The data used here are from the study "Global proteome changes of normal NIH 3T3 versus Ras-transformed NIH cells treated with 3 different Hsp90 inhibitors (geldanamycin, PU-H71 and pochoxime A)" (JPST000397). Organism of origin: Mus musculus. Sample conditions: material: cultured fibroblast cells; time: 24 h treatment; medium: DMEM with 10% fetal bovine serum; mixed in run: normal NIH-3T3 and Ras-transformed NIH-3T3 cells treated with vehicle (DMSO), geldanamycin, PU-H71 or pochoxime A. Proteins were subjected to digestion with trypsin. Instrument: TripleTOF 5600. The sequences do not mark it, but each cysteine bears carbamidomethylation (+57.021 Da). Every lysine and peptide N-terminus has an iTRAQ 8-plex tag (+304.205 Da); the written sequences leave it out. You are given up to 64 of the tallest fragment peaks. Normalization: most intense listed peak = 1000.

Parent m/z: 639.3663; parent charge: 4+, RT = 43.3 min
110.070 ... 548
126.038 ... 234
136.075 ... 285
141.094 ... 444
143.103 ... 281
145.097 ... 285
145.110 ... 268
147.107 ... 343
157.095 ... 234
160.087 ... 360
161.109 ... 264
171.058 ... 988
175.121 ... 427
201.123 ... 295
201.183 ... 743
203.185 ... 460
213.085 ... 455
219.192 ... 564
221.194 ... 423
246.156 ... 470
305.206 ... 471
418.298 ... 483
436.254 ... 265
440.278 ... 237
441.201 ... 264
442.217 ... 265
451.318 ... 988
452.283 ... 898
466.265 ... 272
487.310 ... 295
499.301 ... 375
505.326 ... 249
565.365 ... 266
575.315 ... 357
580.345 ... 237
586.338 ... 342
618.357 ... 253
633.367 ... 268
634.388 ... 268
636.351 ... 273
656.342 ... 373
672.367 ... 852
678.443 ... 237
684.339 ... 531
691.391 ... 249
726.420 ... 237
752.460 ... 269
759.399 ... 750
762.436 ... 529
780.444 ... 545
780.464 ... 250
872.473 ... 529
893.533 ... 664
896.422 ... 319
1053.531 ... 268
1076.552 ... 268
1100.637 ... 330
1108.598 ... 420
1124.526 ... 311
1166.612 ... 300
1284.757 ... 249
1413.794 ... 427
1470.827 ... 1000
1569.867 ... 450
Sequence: LVSRPQDALEGVILSPSLEAR 0.99
Modified residues: only the fixed ones | Chemical formula: C105[13C]7H192N31[15N]O35 | Theoretical neutral mass: 2553.4433 Da | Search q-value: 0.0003 | Protein: ATPase family AAA domain-containing protein 3A (Atad3a, Q925I1) | Location: 306-326 | Species: Mus musculus | Order not shown by the fragments: V2-D7, S17-E19
Peak identities: 175.121 = y1 +R, 246.156 = y2 +A, 575.315 = y5 +SLE, 672.367 = y6 +P, 759.399 = y7 +S, 872.473 = y8 +L, 418.298 = b1 +L, 1100.637 = b7, 586.338 = b8^2 +A, 1284.757 = b9 +L, 1413.794 = b10 +E, 1470.827 = b11 +G, 1569.867 = b12 +V